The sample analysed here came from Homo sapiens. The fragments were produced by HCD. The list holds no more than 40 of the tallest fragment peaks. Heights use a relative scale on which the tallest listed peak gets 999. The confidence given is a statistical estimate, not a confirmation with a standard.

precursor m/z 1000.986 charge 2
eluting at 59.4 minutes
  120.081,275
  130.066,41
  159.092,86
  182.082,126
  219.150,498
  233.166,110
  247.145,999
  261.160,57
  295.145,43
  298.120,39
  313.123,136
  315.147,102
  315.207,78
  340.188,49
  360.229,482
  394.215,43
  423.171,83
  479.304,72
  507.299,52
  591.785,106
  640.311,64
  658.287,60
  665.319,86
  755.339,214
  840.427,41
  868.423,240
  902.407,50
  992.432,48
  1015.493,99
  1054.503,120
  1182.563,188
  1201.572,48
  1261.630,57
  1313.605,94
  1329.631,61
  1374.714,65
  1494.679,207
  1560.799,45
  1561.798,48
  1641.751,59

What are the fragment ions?
* 182.082 = y1 +Y
* 313.123 = y2 +M
* 992.432 = y7
* 1494.679 = y11
* 1641.751 = y12 +F
* 247.145 = b2 +FV
* 360.229 = b3 +I
* 507.299 = b4 +F
* 1261.630 = b10
* 1374.714 = b11 +I
* 1560.799 = b12 +W
* 423.171 = y3-H2O
* 219.150 = a2
* 479.304 = a4
* 233.166 = int IF-CO
* 261.160 = int IF
* 315.147 = int WQ
* 340.188 = int PIE
* 640.311 = int PIEYH
* 755.339 = int PIEYHD
* 120.081 = imm(F)
* 159.092 = imm(W)
* 1561.798 = b12 isotope

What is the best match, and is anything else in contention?
1. FVIFPIEYHDIWQMY: high

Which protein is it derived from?
Ribonucleoside-diphosphate reductase subunit M2 (RRM2, P31350), residues 80 to 94.

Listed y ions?
y1, y2, y7, y11 and y12.

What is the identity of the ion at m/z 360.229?
The ion observed at m/z 360.229 is b3. It represents the first 3 residues (FVI), charge 1+.